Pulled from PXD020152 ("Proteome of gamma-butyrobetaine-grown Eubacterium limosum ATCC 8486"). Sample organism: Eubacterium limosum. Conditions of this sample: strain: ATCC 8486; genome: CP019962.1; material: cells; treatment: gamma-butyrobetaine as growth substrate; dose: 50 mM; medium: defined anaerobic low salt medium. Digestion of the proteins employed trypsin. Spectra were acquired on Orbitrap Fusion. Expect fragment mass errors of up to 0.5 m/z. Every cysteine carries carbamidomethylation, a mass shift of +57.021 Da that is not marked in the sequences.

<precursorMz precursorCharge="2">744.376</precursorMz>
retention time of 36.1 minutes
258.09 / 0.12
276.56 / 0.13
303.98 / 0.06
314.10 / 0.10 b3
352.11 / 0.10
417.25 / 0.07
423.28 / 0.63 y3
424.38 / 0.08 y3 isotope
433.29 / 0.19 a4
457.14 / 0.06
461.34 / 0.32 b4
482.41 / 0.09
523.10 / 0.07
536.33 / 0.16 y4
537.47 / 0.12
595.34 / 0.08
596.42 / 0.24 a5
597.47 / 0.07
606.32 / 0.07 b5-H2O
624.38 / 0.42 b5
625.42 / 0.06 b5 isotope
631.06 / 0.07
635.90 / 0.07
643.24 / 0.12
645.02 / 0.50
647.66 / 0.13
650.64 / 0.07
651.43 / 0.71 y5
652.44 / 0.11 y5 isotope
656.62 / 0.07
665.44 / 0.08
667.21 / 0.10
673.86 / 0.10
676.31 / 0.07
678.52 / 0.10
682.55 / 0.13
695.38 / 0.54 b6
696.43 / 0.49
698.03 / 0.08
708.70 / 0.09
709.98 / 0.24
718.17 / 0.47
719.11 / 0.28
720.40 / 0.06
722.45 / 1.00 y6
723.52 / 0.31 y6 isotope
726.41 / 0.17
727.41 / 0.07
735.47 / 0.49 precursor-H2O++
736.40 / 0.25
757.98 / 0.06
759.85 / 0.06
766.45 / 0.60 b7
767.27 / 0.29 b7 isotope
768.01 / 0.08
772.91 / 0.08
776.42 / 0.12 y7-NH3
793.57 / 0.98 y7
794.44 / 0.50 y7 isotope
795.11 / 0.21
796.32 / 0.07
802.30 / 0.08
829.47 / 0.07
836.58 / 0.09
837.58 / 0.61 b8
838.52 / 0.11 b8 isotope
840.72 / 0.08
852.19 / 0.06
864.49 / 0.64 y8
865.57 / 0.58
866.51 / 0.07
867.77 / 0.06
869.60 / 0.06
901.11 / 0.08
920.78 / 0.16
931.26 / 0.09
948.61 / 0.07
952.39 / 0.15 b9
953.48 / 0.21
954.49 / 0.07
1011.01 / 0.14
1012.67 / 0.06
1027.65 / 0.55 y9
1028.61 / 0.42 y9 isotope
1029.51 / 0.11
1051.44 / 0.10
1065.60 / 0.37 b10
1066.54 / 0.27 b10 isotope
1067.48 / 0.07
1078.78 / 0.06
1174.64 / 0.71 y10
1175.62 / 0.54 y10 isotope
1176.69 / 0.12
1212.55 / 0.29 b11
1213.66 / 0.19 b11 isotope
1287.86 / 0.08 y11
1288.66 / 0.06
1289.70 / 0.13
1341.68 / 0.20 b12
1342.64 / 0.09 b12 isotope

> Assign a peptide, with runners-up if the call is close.
AEIFYAAADLFEK [confident]

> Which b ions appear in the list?
b3, b4, b5, b6, b7, b8, b9, b10, b11 and b12.

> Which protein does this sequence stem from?
NADP-dependent glyceraldehyde-3-phosphate dehydrogenase (B2M23_14825, A0AAC9W4B0), residues 80 to 92 (shared; other genes: 2).

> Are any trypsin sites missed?
There are none.

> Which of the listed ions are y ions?
y3, y4, y5, y6, y7, y8, y9, y10 and y11.